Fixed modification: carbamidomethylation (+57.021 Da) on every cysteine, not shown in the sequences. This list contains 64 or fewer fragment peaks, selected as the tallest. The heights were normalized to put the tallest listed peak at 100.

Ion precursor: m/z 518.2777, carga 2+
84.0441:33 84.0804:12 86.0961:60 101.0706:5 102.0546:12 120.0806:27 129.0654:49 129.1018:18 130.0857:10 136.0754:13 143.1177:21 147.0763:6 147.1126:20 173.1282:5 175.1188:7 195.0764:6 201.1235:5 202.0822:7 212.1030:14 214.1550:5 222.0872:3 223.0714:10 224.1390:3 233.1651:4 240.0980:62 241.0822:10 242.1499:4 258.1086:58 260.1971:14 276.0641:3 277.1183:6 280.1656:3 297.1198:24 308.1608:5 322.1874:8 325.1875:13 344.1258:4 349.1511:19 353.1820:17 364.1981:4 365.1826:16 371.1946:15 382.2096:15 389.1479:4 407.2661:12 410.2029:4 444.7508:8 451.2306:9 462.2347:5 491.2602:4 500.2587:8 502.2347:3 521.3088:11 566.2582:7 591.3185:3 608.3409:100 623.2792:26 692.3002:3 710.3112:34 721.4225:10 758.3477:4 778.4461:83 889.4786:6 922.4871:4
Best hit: EQGISNFLK 99%
Modified residues: none
Molecular formula: C46H74N12O15
Calculated monoisotopic mass: 1034.5397 Da
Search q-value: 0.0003
Taxon: Pisum sativum
Neutral mass: 1034.541 Da
Order not fixed by the main ion series: E1-Q2
Ions assigned: 84.0441: Imm-E-H2O, 84.0804: Imm-K-NH3, 86.0961: Imm-L/I, 101.0706: Imm-Q, 102.0546: a1, 120.0806: Imm-F, 129.1018: y1-H2O, 130.0857: y1-NH3, 147.1126: y1, 173.1282: int IS-CO, 201.1235: int IS, 202.0822: int SN, 240.0980: b2-H2O, 241.0822: b2-NH3, 258.1086: b2, 260.1971: y2, 297.1198: b3-H2O, 349.1511: int SNF, 407.2661: y3, 410.2029: b4-H2O, 444.7508: y8-H2O²⁺, 462.2347: int ISNF, 521.3088: y4, 591.3185: y5-NH3, 608.3409: y5, 721.4225: y6, 758.3477: b7-H2O, 778.4461: y7, 889.4786: y8-NH3

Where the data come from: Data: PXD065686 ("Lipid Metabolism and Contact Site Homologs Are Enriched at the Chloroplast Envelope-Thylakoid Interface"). organism=Lathyrus oleraceus. Recorded for this sample: material: chloroplast membrane fraction; extract: sucrose gradient membrane fraction, in-gel tryptic digest. Proteolysis was carried out with trypsin. The spectra were recorded on Orbitrap Eclipse.